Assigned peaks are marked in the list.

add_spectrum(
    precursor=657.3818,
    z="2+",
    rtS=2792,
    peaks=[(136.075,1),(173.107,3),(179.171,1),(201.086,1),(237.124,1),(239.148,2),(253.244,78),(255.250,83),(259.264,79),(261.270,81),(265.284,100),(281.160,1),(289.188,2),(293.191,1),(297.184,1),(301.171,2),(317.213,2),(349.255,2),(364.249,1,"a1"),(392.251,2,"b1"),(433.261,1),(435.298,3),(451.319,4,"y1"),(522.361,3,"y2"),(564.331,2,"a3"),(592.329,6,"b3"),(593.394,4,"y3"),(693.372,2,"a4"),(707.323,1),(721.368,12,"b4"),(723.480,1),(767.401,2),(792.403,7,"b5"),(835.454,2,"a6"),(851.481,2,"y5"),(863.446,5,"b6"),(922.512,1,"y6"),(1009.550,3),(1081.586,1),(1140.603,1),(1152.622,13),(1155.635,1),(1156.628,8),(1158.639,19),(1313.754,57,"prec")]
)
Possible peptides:
1) (+304.21)-SAEEAAK(+304.21) | 75%
2) (+304.21)-SEAEAAK(+304.21) | 10%
Neutral mass: 1312.749 Da

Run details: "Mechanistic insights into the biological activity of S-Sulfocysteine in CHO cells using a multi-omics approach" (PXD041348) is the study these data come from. Origin (species): Cricetulus griseus. The sample was digested using trypsin. The peptides were measured on timsTOF Pro.